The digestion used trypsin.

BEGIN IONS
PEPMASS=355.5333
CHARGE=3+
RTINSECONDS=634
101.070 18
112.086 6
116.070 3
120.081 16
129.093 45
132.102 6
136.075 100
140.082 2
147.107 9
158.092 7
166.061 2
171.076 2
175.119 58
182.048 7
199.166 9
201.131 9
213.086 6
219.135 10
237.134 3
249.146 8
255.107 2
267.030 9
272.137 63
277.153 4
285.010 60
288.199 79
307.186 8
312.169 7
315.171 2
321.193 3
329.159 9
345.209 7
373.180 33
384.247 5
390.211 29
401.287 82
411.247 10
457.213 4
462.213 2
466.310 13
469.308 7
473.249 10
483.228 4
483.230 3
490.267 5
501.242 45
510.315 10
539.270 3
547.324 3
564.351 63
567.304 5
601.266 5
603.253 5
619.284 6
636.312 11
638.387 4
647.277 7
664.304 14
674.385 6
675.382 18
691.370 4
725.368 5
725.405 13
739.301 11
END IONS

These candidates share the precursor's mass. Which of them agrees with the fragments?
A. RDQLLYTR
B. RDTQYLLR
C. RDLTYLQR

Answer: B

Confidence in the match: 99%
Fragment ions: {"immonium Q": 101.070, "immonium R-NH3": 112.086, "immonium Y": 136.075, "y1-NH3": 158.092, "y1": 175.119, "b2-NH3": 255.107, "b2": 272.137, "internal YL": 277.153, "y2": 288.199, "b3": 373.180, "y3": 401.287, "a4": 473.249, "b4-H2O": 483.230, "b4": 501.242, "y4-NH3": 547.324, "y4": 564.351, "a5": 636.312, "b5-NH3": 647.277, "b5": 664.304, "y5-NH3": 675.382}